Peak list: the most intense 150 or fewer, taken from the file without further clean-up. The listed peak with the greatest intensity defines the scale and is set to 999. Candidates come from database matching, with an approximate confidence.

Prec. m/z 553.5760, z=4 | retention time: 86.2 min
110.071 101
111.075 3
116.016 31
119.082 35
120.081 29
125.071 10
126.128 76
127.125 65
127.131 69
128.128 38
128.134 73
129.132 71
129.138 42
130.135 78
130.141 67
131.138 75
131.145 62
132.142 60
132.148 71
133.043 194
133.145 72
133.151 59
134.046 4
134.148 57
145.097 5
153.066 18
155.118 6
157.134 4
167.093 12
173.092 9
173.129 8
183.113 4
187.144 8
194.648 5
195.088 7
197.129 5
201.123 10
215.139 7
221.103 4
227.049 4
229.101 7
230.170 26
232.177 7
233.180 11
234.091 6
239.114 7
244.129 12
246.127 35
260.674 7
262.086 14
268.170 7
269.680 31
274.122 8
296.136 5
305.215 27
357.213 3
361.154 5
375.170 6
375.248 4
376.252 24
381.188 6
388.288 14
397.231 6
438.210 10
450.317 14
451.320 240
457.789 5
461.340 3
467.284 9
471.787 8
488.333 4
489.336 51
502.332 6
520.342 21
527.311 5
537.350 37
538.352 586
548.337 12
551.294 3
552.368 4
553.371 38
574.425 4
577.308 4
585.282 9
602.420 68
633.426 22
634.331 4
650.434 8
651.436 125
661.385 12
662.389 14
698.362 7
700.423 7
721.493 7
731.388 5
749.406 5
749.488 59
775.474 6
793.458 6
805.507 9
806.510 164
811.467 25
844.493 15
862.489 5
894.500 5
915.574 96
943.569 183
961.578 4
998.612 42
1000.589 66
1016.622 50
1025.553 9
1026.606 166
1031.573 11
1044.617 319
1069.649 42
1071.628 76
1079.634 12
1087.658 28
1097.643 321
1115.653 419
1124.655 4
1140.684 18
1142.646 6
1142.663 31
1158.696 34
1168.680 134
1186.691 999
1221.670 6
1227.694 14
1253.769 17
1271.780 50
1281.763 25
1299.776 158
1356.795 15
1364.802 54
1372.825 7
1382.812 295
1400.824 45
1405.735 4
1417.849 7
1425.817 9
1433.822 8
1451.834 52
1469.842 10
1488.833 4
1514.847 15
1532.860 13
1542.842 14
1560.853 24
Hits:
  [+304.2071]-ALLFGHTAAITC[+57.0215]LSK[+304.2071], 0.99
Mods: a TMTpro tag on the N-terminus, carbamidomethylation on C12 and a TMTpro tag on K15; Formula: C88[13C]14H169N21[15N]4O26S; Calculated mass: 2210.2742 Da; Bond coverage: 14 of 14; Taxon: Rattus norvegicus; Order not fixed by the main ion series: none
Peak annotations: y1+ 451.32; y2+ 538.35; y2++ 269.68; y3+ 651.44; y4+ 811.47; b1+ 376.25; b2+ 489.34; b3+ 602.42; b4+ 749.49; b5+ 806.51; b6+ 943.57; b7+ 1044.62; b8+ 1115.65; b9+ 1186.69; b10+ 1299.78; b11+ 1400.82; b12+ 1560.85; y2-H2O+ 520.34; y2-H2O++ 260.67; y3-H2O+ 633.43; y4-H2O+ 793.46; y4-H2O++ 397.23; y5-H2O+ 894.50; b7-H2O+ 1026.61; b8-H2O+ 1097.64; b9-H2O+ 1168.68; b10-H2O+ 1281.76; b11-H2O+ 1382.81; b12-H2O+ 1542.84; a2+ 461.34; a3+ 574.43; a4+ 721.49; a6+ 915.57; a7+ 1016.62; a8+ 1087.66; a9+ 1158.70; a10+ 1271.78; a11+ 1372.83; a12+ 1532.86; internal TA-CO 145.10; internal GH-CO 167.09; internal TA 173.09; internal LS-CO 173.13; internal LS-H2O 183.11; internal IT-CO 187.14; internal GH 195.09; internal IT-H2O 197.13; internal LS 201.12; internal IT 215.14; internal HT-H2O 221.10; internal TC[+57.0215]-CO 234.09; internal HT 239.11; internal TAA 244.13; internal C[+57.0215]L-CO 246.13; internal TC[+57.0215] 262.09; internal C[+57.0215]L 274.12; internal GHT 296.14; internal TAAI 357.21; internal C[+57.0215]LS 361.15; internal ITC[+57.0215] 375.17; internal HTAA 381.19; imm H 110.07; imm F 120.08; imm C(cam) 133.04; cleaved tag 305.22; reporter 126.13; reporter 127.13; reporter 127.13; reporter 128.13; reporter 128.13; reporter 129.13; reporter 129.14; reporter 130.14; reporter 130.14; reporter 131.14; reporter 131.15; reporter 132.14; reporter 132.15; reporter 133.15; reporter 133.15; reporter 134.15; imm H iso1 111.08; imm C(cam) iso1 134.05

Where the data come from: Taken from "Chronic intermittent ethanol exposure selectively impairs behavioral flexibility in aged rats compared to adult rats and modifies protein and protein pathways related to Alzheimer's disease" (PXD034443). The sample was sourced from Rattus norvegicus. Sample conditions: material: hippocampus; time: young adult (8 weeks old at start); tmt mix: ethanol gavage and water gavage rats; fraction: 3. Proteolysis was carried out with trypsin. Instrument = Q Exactive HF.